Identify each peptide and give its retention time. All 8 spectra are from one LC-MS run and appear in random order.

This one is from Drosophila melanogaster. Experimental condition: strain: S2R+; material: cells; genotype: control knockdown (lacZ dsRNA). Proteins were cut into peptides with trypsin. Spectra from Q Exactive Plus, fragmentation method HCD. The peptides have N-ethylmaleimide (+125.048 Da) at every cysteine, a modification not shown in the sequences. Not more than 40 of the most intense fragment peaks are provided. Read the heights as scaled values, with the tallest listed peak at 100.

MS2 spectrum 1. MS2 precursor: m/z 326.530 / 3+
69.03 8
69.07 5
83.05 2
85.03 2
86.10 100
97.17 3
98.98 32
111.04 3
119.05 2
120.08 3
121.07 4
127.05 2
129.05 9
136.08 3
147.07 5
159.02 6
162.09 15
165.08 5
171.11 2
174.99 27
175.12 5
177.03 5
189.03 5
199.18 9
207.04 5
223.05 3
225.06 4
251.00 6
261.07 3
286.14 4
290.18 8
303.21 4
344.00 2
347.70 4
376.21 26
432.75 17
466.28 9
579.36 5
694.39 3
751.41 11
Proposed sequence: IIGDLYKR
Match confidence: confident
Competing matches: none
Assigned peaks: [(175.12, "y1"), (303.21, "y2"), (466.28, "y3"), (579.36, "y4"), (290.18, "y4 2+"), (694.39, "y5"), (347.70, "y5 2+"), (751.41, "y6"), (376.21, "y6 2+"), (432.75, "y7 2+"), (199.18, "a2"), (171.11, "internal IG"), (286.14, "internal IGD"), (86.10, "immonium L/I"), (136.08, "immonium Y")]
RT (min): 74.4

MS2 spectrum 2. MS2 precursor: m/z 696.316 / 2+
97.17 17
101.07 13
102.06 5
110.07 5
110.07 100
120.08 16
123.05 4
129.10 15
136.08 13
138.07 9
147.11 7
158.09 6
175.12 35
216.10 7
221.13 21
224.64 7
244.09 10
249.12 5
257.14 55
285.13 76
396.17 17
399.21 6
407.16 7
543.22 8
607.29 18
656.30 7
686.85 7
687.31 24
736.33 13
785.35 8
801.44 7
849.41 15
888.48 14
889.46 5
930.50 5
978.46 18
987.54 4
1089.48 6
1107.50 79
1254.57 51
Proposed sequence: HFEELEATMER
Match confidence: confident
Competing matches: none
Assigned peaks: [(175.12, "y1"), (607.29, "y5"), (736.33, "y6"), (849.41, "y7"), (978.46, "y8"), (1107.50, "y9"), (1254.57, "y10"), (285.13, "b2"), (543.22, "b4"), (656.30, "b5"), (785.35, "b6"), (158.09, "y1-NH3"), (396.17, "b3-H2O"), (257.14, "a2"), (687.31, "parent-H2O 2+"), (102.06, "immonium E"), (110.07, "immonium H"), (120.08, "immonium F")]
RT (min): 98.6

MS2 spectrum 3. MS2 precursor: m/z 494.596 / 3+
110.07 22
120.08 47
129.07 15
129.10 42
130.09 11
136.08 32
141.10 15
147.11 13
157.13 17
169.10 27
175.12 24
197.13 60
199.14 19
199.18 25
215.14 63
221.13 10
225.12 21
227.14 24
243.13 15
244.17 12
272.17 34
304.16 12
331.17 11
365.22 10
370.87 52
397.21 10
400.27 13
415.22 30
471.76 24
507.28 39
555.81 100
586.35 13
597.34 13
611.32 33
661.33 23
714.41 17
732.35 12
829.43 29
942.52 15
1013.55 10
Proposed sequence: EIEPAIDQWKPR
Match confidence: confident
Competing matches: none
Assigned peaks: [(175.12, "y1"), (272.17, "y2"), (400.27, "y3"), (586.35, "y4"), (714.41, "y5"), (829.43, "y6"), (415.22, "y6 2+"), (942.52, "y7"), (471.76, "y7 2+"), (1013.55, "y8"), (507.28, "y8 2+"), (555.81, "y9 2+"), (370.87, "y9 3+"), (243.13, "b2"), (611.32, "y10-H2O 2+"), (225.12, "b2-H2O"), (215.14, "a2"), (141.10, "internal PA-CO"), (169.10, "internal PA"), (397.21, "internal PAID")]
RT (min): 115.2

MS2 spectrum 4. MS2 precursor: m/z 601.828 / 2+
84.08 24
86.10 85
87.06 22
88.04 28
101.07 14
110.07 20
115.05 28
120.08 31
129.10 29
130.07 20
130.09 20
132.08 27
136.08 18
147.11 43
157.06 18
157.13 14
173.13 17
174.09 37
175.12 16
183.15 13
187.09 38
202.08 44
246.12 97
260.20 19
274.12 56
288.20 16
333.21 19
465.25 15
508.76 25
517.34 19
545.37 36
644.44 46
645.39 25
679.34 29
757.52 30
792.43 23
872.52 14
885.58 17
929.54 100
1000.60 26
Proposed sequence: SWGNLQALSVK
Match confidence: confident
Competing matches: none
Assigned peaks: [(147.11, "y1"), (333.21, "y3"), (517.34, "y5"), (645.39, "y6"), (872.52, "y8"), (929.54, "y9"), (274.12, "b2"), (129.10, "y1-H2O"), (130.09, "y1-NH3"), (246.12, "a2"), (84.08, "immonium K-NH3"), (86.10, "immonium L/I"), (87.06, "immonium N"), (101.07, "immonium Q")]
RT (min): 138.8

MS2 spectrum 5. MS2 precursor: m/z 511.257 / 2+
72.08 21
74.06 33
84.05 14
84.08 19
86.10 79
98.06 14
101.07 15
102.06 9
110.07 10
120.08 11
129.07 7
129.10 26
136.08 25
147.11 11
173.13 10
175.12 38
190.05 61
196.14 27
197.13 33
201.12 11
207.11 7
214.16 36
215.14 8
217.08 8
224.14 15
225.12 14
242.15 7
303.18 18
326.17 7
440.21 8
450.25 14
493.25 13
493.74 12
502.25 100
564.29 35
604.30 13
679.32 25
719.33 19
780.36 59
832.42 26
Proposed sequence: QLTDNFQR
Match confidence: confident
Competing matches: none
Assigned peaks: [(175.12, "y1"), (303.18, "y2"), (450.25, "y3"), (564.29, "y4"), (679.32, "y5"), (780.36, "y6"), (242.15, "b2"), (719.33, "b6"), (224.14, "b2-H2O"), (225.12, "b2-NH3"), (326.17, "b3-NH3"), (440.21, "b4-H2O"), (101.07, "a1"), (214.16, "a2"), (502.25, "parent-H2O 2+"), (197.13, "internal LT-H2O"), (215.14, "internal LT"), (217.08, "internal TD"), (74.06, "immonium T"), (84.05, "immonium Q-NH3"), (86.10, "immonium L/I"), (120.08, "immonium F")]
RT (min): 65.9

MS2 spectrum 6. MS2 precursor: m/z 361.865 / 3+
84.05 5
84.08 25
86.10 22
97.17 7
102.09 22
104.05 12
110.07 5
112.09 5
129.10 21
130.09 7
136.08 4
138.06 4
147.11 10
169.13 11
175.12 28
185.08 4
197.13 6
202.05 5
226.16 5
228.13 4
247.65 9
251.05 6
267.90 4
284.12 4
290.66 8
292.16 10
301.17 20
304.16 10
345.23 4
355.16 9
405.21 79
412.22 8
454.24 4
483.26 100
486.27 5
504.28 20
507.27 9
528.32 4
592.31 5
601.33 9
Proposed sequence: KPEGAPVTER
Match confidence: confident
Competing matches: none
Assigned peaks: [(175.12, "y1"), (304.16, "y2"), (405.21, "y3"), (504.28, "y4"), (601.33, "y5"), (301.17, "y5 2+"), (226.16, "b2"), (412.22, "b4"), (483.26, "b5"), (290.66, "b6 2+"), (486.27, "y4-H2O"), (292.16, "y5-H2O 2+"), (169.13, "internal PV-CO"), (197.13, "internal PV"), (284.12, "internal PEG"), (355.16, "internal PEGA"), (84.05, "immonium E-H2O"), (84.08, "immonium K-NH3"), (112.09, "immonium R-NH3")]
RT (min): 21.3

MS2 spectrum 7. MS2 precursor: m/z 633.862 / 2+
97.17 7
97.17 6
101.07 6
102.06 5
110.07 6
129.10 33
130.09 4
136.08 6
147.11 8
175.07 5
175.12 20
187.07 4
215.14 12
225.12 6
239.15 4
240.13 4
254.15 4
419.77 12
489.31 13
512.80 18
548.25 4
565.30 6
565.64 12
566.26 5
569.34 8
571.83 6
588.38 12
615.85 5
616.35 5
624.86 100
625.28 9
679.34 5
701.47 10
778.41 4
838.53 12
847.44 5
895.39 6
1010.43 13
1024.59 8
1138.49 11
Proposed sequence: EIGEHLVSVKR
Match confidence: confident
Competing matches: none
Assigned peaks: [(175.12, "y1"), (489.31, "y4"), (588.38, "y5"), (701.47, "y6"), (838.53, "y7"), (419.77, "y7 2+"), (1024.59, "y9"), (512.80, "y9 2+"), (569.34, "y10 2+"), (566.26, "b5"), (679.34, "b6"), (778.41, "b7"), (225.12, "b2-H2O"), (548.25, "b5-H2O"), (102.06, "a1"), (215.14, "a2"), (624.86, "parent-H2O 2+"), (187.07, "internal GE"), (110.07, "immonium H")]
RT (min): 65.6

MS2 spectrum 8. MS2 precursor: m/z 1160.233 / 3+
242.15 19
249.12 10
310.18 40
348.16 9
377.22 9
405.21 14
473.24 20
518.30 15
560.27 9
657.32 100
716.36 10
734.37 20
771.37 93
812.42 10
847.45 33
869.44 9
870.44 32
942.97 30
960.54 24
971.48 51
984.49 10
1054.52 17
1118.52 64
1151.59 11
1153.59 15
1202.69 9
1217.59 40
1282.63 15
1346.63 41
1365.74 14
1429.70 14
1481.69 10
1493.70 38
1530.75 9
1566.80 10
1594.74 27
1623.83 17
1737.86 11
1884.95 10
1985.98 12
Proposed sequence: AVAYLSEIIKNYEENFTFEVM[+15.9949]TVNPSYYK
Match confidence: confident
Competing matches: none
Assigned peaks: [(310.18, "y2"), (473.24, "y3"), (560.27, "y4"), (657.32, "y5"), (771.37, "y6"), (870.44, "y7"), (971.48, "y8"), (1118.52, "y9"), (1217.59, "y10"), (1346.63, "y11"), (1493.70, "y12"), (1594.74, "y13"), (242.15, "b3"), (405.21, "b4"), (518.30, "b5"), (734.37, "b7"), (847.45, "b8"), (960.54, "b9"), (1202.69, "b11"), (1365.74, "b12"), (1623.83, "b14"), (812.42, "b14 2+"), (1737.86, "b15"), (869.44, "b15 2+"), (1884.95, "b16"), (942.97, "b16 2+"), (1985.98, "b17"), (1054.52, "y9-CH4SO"), (1153.59, "y10-CH4SO"), (1282.63, "y11-CH4SO"), (1429.70, "y12-CH4SO"), (1530.75, "y13-CH4SO"), (716.36, "b7-H2O"), (984.49, "b17-H2O 2+"), (377.22, "a4"), (249.12, "internal FT"), (348.16, "internal VM[+15.9949]T")]
RT (min): 215.1